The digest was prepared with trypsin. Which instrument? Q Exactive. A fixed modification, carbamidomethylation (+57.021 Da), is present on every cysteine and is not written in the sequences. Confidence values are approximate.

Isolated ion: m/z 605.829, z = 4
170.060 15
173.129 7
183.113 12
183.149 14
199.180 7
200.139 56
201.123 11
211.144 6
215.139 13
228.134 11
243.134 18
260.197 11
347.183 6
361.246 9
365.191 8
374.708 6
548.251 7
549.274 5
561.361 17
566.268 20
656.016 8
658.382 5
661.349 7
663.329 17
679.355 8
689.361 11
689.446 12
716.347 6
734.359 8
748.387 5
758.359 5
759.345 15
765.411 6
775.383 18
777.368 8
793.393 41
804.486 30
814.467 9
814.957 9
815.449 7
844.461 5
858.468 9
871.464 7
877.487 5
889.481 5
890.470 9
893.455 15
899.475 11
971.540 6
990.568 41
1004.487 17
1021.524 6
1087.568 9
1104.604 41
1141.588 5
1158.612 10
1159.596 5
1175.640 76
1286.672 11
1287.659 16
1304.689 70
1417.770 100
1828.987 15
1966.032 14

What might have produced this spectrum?
1. NINIHSNPIIEANWDKSLTLK	99%

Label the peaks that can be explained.
  173.13 int SL-CO
  183.11 int SL-H2O
  183.15 int PI-CO
  200.14 a2
  201.12 int SL
  211.14 int PI
  215.14 int LT
  228.13 b2
  243.13 int IE
  260.20 y2
  361.25 y3
  365.19 int NIH
  561.36 y5
  656.02 y17 3+
  661.35 b6-H2O
  679.36 b6
  689.45 y6
  775.38 b7-H2O
  793.39 b7
  804.49 y7
  814.47 y14 2+
  871.46 y15 2+
  990.57 y8
  1021.52 b18-H2O 2+
  1087.57 y9-NH3
  1104.60 y9
  1158.61 y10-NH3
  1175.64 y10
  1286.67 y11-H2O
  1287.66 y11-NH3
  1304.69 y11
  1417.77 y12
  1828.99 y16
  1966.03 y17

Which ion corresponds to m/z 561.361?
Assignment for m/z 561.361: y5, i.e. the last 5 residues (SLTLK), charge 1+.

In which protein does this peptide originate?
Nucleolar protein 16 (NOP16, Q59YD8), residues 27 to 47.